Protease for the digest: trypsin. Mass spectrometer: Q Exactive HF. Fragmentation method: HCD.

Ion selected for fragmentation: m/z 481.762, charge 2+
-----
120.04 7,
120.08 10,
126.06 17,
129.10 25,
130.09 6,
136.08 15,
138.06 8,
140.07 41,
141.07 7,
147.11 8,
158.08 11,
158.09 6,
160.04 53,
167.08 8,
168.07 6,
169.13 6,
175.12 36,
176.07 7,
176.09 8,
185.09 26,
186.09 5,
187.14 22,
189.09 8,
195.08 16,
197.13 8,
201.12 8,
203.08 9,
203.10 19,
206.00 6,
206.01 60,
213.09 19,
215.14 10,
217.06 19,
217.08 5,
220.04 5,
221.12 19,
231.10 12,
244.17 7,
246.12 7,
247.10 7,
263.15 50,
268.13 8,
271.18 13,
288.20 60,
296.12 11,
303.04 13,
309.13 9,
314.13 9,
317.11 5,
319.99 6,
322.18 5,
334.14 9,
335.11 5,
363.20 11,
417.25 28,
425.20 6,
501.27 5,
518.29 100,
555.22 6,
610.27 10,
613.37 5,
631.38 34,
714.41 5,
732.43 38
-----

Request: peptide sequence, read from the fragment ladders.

The precursor is at m/z 481.762, its charge is 2+, and its neutral mass is 961.509 Da.

y series, reading in from the C-terminus, initial value water plus a proton (19.018):
y1 175.12: +156.10 = R
y2 288.20: +113.08 = L/I
y3 417.25: +129.05 = E
y4 518.29: +101.04 = T
y5 631.38: +113.09 = L/I
y6 732.43: +101.05 = T
What is left from the last y ion to MH+: 230.09 = tentatively E + T, order unknown

Partial sequence: <gap 230.09>TLTELR. L = Leu or Ile.

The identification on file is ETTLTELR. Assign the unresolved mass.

Gap 230.09 -> ET (230.090)
The peptide's calculated mass is 961.508 Da.

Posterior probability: 99%
Peaks accounted for: {"158.09": "y1-NH3", "175.12": "y1", "203.10": "a2", "213.09": "b2-H2O", "231.10": "b2", "271.18": "y2-NH3", "288.20": "y2", "314.13": "b3-H2O", "417.25": "y3", "501.27": "y4-NH3", "518.29": "y4", "613.37": "y5-H2O", "631.38": "y5", "714.41": "y6-H2O", "732.43": "y6"}